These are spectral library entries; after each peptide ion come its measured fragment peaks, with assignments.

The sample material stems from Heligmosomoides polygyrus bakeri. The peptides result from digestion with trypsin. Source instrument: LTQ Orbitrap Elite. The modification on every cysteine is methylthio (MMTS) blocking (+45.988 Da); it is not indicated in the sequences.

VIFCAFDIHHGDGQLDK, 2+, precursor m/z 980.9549
(110.071) 1.5 <Imm-H>
(120.080) 10.5 <Imm-F>
(130.083) 2.2
(147.112) 7.0 <y1>
(185.164) 51.0 <a2>
(213.160) 54.0 <b2>
(221.042) 1.4 <internal CA>
(244.129) 1.9 <y2-H2O>
(262.140) 18.4 <y2>
(269.078) 3.8 <internal FC-CO>
(288.135) 3.9
(297.073) 6.4 <internal FC>
(315.207) 5.1
(360.229) 24.7 <b3>
(368.110) 10.6 <internal FCA>
(375.225) 13.1 <y3>
(467.179) 7.7
(481.195) 6.2 <internal IFCA>
(483.134) 4.0 <internal CAFD>
(509.229) 7.3 <b4>
(552.269) 4.9 <a5>
(560.306) 25.6 <y5>
(580.264) 10.9 <b5>
(614.248) 2.6
(617.797) 3.3 <y11^2>
(630.207) 8.9
(675.339) 4.4 <y6>
(687.773) 4.5
(691.330) 11.3 <y12^2>
(726.846) 14.4 <y13^2>
(732.355) 30.1 <y7>
(744.313) 6.0
(779.851) 3.2
(793.850) 11.5 <b14^2>
(801.343) 33.3 <y14^2>
(842.359) 17.2 <b7>
(850.393) 7.5 <b15^2>
(860.366) 4.2
(865.875) 12.2 <y15-H2O^2>
(869.414) 40.2 <y8>
(874.881) 100.0 <y15^2>
(880.355) 3.1
(907.905) 25.3 <b16^2>
(916.910) 4.5
(931.424) 22.5 <y16^2>
(955.448) 5.9 <b8>
(971.950) 32.9 <precursor-H2O^2>
(1006.471) 37.5 <y9>
(1017.410) 2.9
(1092.502) 12.8 <b9>
(1119.555) 24.6 <y10>
(1189.454) 2.5
(1229.562) 8.0 <b10>
(1234.583) 27.0 <y11>
(1381.652) 26.2 <y12>
(1401.611) 11.3 <b12>
(1452.689) 15.5 <y13>
(1586.682) 4.3 <b14>
(1601.680) 17.4 <y14>
(1748.751) 12.5 <y15>
Est. probability: 0.99

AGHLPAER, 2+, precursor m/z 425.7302
(110.071) 20.4 <Imm-H>
(120.080) 2.0
(138.065) 1.8
(147.111) 1.2
(167.086) 1.1
(175.119) 9.8 <y1>
(178.088) 1.3
(183.116) 1.5
(195.088) 5.8 <internal GH>
(223.153) 10.6
(238.130) 4.3 <a3>
(248.114) 5.6 <b3-H2O>
(251.148) 15.3 <internal HL>
(266.124) 67.6 <b3>
(308.172) 3.5 <internal GHL>
(351.215) 9.3 <a4>
(361.701) 23.2 <y6^2>
(369.225) 6.9
(372.693) 3.9
(375.199) 1.9 <y3>
(379.209) 12.0 <b4>
(390.212) 11.3 <y7^2>
(408.212) 2.0
(416.711) 3.8
(455.226) 4.3 <y4-NH3>
(472.251) 100.0 <y4>
(501.317) 1.6
(585.336) 30.3 <y5>
(600.384) 4.3
(700.375) 1.2
(722.397) 1.7 <y6>
Est. probability: 0.99

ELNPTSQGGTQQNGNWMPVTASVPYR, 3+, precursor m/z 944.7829
(130.065) 3.0
(159.091) 12.0 <Imm-W>
(169.131) 5.3
(175.119) 1.6 <y1>
(197.128) 6.3 <internal PV>
(215.137) 3.5 <a2>
(225.122) 3.4 <b2-H2O>
(243.131) 5.5 <b2>
(286.122) 1.8
(298.176) 2.4 <internal PVT>
(339.167) 7.5 <b3-H2O>
(357.177) 10.7 <b3>
(414.204) 1.8
(418.209) 1.3 <y3-NH3>
(435.236) 17.6 <y3>
(486.271) 2.3 <y9-H2O^2>
(495.276) 20.8 <y9^2>
(537.260) 2.5
(555.279) 3.2 <b5>
(560.796) 4.4 <y10^2>
(606.290) 2.1
(621.338) 7.6 <y5>
(624.296) 2.3 <b6-H2O>
(642.307) 2.4 <b6>
(678.802) 9.0
(692.375) 7.3 <y6>
(727.313) 2.1
(735.821) 6.8
(752.356) 2.6 <b7-H2O>
(757.335) 2.0
(770.369) 4.9 <b7>
(792.359) 1.5
(793.424) 16.3 <y7>
(820.387) 2.6
(827.389) 1.8 <b8>
(830.359) 1.5
(833.879) 2.0
(839.370) 2.3
(848.375) 4.9
(856.887) 11.6
(867.383) 1.4 <b9-NH3>
(885.398) 2.7
(892.492) 4.0 <y8>
(917.962) 1.7
(926.377) 1.7
(985.463) 1.9 <b10>
(989.542) 100.0 <y9>
(999.446) 1.6
(1023.486) 1.8 <y19-NH3^2>
(1054.441) 2.0
(1071.461) 1.4
(1113.516) 2.5 <b11>
(1120.583) 17.6 <y10>
(1158.497) 1.9
(1170.515) 2.2
(1230.073) 2.7 <y23-NH3^2>
(1238.594) 3.4 <y23^2>
(1241.580) 2.4 <b12>
(1306.664) 5.7 <y11>
(1338.584) 1.3 <b13-NH3>
(1356.600) 4.4
(1477.730) 1.7 <y13>
(1509.651) 1.5 <b15-NH3>
(1526.683) 3.3 <b15>
Est. probability: 0.99

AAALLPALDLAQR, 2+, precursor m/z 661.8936
(110.071) 2.3
(120.080) 4.6
(136.077) 2.2
(143.087) 3.8
(147.112) 2.1
(157.133) 1.3
(169.099) 3.7 <internal PA>
(175.118) 3.0 <y1>
(185.132) 3.6
(187.121) 1.2
(211.144) 1.7 <internal LP>
(214.119) 23.3 <b3>
(217.076) 1.3
(251.076) 2.0
(256.166) 5.4 <internal AAL>
(261.152) 1.0
(263.146) 1.3
(282.181) 4.7 <internal LPA>
(299.206) 14.0 <a4>
(327.203) 34.0 <b4>
(333.092) 1.5
(341.247) 1.8
(369.250) 8.0 <internal AALL>
(374.214) 1.0 <y3>
(395.265) 3.9 <internal ALLP>
(412.292) 7.8 <a5>
(440.288) 7.2 <b5>
(442.254) 12.5 <y8^2>
(457.247) 1.2
(487.300) 4.4 <y4>
(498.796) 3.0 <y9^2>
(514.300) 1.4
(538.277) 1.2
(553.308) 2.3
(554.813) 3.4
(568.288) 1.1
(605.337) 2.5
(617.228) 3.2
(715.411) 2.8 <y6>
(747.390) 2.3
(786.449) 3.4 <y7>
(857.400) 1.3
(866.475) 1.6 <y8-NH3>
(883.500) 100.0 <y8>
(996.585) 12.6 <y9>
(1007.542) 1.5
Est. probability: 0.99

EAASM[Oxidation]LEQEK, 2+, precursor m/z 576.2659
(102.054) 8.3 <a1>
(110.070) 23.9
(120.080) 5.8
(129.101) 50.5 <y1-H2O>
(131.080) 6.5 <internal AS-CO>
(136.075) 6.3
(147.112) 38.1 <y1>
(155.081) 15.0
(159.076) 9.5 <internal AS>
(171.149) 7.6
(173.092) 42.1 <a2>
(175.119) 12.5
(183.076) 19.5 <b2-H2O>
(199.144) 5.5
(201.087) 36.8 <b2>
(213.160) 6.9
(217.071) 15.0
(219.151) 4.9
(226.119) 13.8
(235.060) 7.9
(240.134) 4.9
(242.150) 16.5
(244.127) 7.2 <a3>
(251.068) 5.5
(254.114) 9.6 <b3-H2O>
(258.137) 18.9
(266.162) 9.1
(272.148) 14.6
(276.155) 19.0 <y2>
(306.112) 5.5 <internal ASM[Oxidation]>
(311.027) 5.0
(313.150) 5.9
(323.134) 14.8
(327.203) 9.8
(341.146) 13.4 <b4-H2O>
(357.177) 20.8
(361.198) 100.0
(387.187) 9.9 <y3-NH3>
(397.191) 10.2 <y6^2>
(399.704) 8.6
(404.214) 19.9 <y3>
(406.171) 7.9
(408.709) 15.5 <y7-CH4SO^2>
(440.708) 33.0 <y7^2>
(444.227) 6.4 <y8-CH4SO^2>
(462.250) 8.2
(467.223) 14.6 <y8-H2O^2>
(470.171) 25.7
(476.225) 13.2 <y8^2>
(488.181) 11.9 <b5-H2O>
(515.250) 12.0 <y4-H2O>
(526.259) 19.1
(533.258) 42.9 <y4>
(535.264) 39.5
(558.269) 20.4
(566.801) 38.4
(646.342) 61.1 <y5>
(725.396) 13.7
(793.378) 33.4 <y6>
(816.412) 17.5 <y7-CH4SO>
(880.408) 51.2 <y7>
(883.381) 17.3
(951.446) 41.5 <y8>
(1011.479) 7.9
Est. probability: 0.99